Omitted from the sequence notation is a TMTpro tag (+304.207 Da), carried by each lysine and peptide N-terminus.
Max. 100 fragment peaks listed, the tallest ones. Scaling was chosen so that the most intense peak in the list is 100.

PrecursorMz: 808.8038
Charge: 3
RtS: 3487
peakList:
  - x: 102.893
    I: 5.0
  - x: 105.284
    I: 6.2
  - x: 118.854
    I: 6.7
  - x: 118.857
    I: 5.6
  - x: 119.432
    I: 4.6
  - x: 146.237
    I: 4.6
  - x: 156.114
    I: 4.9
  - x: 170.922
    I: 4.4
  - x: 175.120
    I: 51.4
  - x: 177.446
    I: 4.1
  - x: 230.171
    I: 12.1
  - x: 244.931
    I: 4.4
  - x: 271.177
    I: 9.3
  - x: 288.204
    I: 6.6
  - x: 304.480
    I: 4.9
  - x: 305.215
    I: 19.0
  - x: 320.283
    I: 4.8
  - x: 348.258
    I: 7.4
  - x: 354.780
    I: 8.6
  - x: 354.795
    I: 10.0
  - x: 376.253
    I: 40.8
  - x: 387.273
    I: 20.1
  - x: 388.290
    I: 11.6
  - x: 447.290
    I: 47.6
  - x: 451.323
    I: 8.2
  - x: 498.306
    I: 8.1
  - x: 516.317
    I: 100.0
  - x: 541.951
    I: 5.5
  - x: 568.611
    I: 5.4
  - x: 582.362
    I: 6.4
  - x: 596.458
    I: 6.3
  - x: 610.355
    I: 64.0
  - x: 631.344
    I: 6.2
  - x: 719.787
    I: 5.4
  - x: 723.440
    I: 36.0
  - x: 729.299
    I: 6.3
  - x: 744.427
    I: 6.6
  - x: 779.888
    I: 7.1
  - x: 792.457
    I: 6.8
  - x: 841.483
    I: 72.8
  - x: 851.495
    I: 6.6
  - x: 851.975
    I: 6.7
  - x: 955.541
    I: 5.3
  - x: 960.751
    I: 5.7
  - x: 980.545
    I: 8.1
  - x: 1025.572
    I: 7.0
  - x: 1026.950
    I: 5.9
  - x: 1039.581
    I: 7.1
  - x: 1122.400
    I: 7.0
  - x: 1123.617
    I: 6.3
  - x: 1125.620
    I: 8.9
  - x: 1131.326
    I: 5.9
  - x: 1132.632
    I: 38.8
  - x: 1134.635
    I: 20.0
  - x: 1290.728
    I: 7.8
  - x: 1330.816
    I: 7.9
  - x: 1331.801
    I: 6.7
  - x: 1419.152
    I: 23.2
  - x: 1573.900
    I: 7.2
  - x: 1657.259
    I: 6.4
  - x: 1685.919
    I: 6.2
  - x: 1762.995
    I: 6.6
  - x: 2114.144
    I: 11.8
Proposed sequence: AAYLQENGKPLDEVLR
Confidence: 0.99
Calculated mass: 2423.3670 Da
Error: +9.3 ppm
Share of listed intensity explained: 61%
Protein match: Annexin A1 (Anxa1, P10107)
Protein's organism: Mus musculus
Annotation: 175.120 (y1), 288.204 (y2), 387.273 (y3), 516.317 (y4), 631.344 (y5), 744.427 (y6), 841.483 (y7), 1330.816 (y9), 1573.900 (y11), 376.253 (b1), 447.290 (b2), 610.355 (b3), 723.440 (b4), 851.495 (b5), 980.545 (b6), 792.457 (b9++), 271.177 (y2-NH3), 498.306 (y4-H2O), 348.258 (a1), 582.362 (a3), 305.215 (cleaved tag)

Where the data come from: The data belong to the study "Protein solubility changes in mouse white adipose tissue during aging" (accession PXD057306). Biological source: Mus musculus. The study examines how protein solubility (the insoluble proteome) changes in mouse white adipose tissue with aging. Soluble and insoluble tissue fractions were labeled with 18-plex TMT, pooled into one mix, and analyzed as a series of basic pH reverse phase fractions. The sample: run type: fraction series; material: white adipose tissue; fraction: basic pH reverse phase fraction 34. Proteolysis: trypsin. Instrument used: Q Exactive HF. Fragmentation used: HCD.